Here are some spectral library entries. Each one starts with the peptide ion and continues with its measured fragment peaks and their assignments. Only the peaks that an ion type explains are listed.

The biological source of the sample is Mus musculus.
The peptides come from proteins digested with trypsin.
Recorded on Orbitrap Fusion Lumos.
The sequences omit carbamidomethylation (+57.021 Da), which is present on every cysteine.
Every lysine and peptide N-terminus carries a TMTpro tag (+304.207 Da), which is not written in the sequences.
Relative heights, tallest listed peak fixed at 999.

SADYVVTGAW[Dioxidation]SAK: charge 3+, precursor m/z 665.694
136.08 / 220 Imm-Y
159.08 / 71 internal TG
201.12 / 49 internal VT
230.11 / 55 internal TGA
305.21 / 192 tag ion
392.25 / 46 b(1)
451.32 / 808 y(1)
522.36 / 288 y(2)
578.31 / 508 b(3)
609.39 / 335 y(3)
713.38 / 77 a(4)
741.37 / 999 b(4)
812.45 / 93 a(5)
827.46 / 146 y(4)
840.44 / 853 b(5)
898.49 / 54 y(5)
939.51 / 206 b(6)
955.52 / 114 y(6)
1022.55 / 70 b(7)-H2O
1056.56 / 103 y(7)
Confidence in the match: 0.90